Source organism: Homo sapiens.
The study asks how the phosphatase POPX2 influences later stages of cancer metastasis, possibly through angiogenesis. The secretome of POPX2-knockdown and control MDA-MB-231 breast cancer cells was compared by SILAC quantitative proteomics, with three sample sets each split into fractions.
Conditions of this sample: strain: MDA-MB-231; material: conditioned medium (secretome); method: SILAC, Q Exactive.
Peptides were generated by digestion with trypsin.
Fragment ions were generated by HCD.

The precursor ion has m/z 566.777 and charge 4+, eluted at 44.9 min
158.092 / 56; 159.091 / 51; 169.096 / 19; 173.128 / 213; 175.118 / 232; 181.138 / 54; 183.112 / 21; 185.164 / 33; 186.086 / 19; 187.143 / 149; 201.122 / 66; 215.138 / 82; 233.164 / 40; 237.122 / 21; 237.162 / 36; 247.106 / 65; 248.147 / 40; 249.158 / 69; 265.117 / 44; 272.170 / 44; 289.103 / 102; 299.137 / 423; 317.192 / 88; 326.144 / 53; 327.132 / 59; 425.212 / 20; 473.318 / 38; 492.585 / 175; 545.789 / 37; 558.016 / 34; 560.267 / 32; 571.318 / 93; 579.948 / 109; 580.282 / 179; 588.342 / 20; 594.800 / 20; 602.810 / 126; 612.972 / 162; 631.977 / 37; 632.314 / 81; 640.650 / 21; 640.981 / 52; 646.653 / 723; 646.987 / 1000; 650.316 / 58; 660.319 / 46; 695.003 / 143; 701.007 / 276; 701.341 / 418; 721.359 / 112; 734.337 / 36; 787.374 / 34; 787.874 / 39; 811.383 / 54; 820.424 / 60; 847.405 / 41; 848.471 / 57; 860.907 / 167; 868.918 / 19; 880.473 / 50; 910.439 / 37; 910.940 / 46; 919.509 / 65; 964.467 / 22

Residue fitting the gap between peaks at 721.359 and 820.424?
The spacing comes out at 99.065. That corresponds to valine (V), residue mass 99.068.

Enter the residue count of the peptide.
Number of residues: 19.

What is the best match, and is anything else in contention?
1) YYTVFDRDNNRVGFAEAAR [99%]

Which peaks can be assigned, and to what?
158.092 y1-NH3+ | 173.128 internal TV-CO | 175.118 y1+ | 183.112 internal TV-H2O | 201.122 internal TV | 237.122 internal YT-CO | 247.106 internal YT-H2O | 265.117 internal YT | 299.137 a2+ | 317.192 y3+ | 327.132 b2+ | 492.585 y13+++ | 545.789 y10++ | 579.948 y15+++ | 580.282 y15+++ isotope | 602.810 y11++ | 612.972 y16+++ | 646.653 y17+++ | 646.987 y17+++ isotope | 660.319 y12++ | 701.007 y18+++ | 701.341 y18+++ isotope | 721.359 y7+ | 787.374 y14-NH3++ | 787.874 y14-NH3++ isotope | 820.424 y8+ | 860.907 y15-NH3++ | 910.439 y16-NH3++ | 910.940 y16-NH3++ isotope

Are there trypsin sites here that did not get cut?
Yes; the enzyme missed 2, after R7 and R11.

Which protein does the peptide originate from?
Cathepsin D (CTSD, P07339), residues 393 to 411.

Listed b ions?
b2.

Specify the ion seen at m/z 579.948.
mz=579.948; ion=y15+++; description=the last 15 residues (FDRDNNRVGFAEAAR), charge 3+